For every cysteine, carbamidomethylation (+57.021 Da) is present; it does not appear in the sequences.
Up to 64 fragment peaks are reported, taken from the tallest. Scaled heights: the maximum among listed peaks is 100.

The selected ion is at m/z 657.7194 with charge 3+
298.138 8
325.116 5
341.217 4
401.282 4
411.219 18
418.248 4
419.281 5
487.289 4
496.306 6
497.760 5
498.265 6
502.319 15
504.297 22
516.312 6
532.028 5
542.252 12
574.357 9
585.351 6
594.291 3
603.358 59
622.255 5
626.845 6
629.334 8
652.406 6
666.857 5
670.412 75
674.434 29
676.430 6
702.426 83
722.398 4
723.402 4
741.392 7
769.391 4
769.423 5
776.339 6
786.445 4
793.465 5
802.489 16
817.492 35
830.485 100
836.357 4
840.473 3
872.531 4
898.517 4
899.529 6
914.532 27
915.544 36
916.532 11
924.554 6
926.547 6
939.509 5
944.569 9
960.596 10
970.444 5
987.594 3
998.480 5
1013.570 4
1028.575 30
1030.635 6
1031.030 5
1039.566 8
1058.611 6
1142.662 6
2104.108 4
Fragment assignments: 502.32: y4; 670.41: y6 +PA; 914.53: y8 +PF; 1028.58: y9 +N; 504.30: b4; 603.36: b5 +V; 702.43: b6 +V; 830.49: b7 +Q; 652.41: y6-H2O; 626.85: y11-NH3^2; 769.42: y14-NH3^2; 585.35: b5-H2O; 926.55: b8-NH3; 674.43: a6; 802.49: a7; 298.14: internal PAE; 341.22: internal VQL
Proposed peptide: RFLSVVQLNPFPAELIK (confident)
PTMs: none
Molecular formula: C94H151N23O23
Bond coverage: 8 of 16
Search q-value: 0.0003
Source protein: Prominin-2 (Prom2, Q3UUY6)
Position in protein: 69-85
Organism: Mus musculus
Measured neutral mass: 1970.136 Da

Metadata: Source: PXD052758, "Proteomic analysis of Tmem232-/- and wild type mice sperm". Biological source: Mus musculus. Sample details: material: sperm from caudal epididymis; time: 8 weeks old; multiplexed genotypes: Tmem232 knockout and wild type. The peptides come from proteins digested with trypsin. The instrument in this experiment was timsTOF Pro. Charge deconvolution was applied to those fragments whose charge was readable.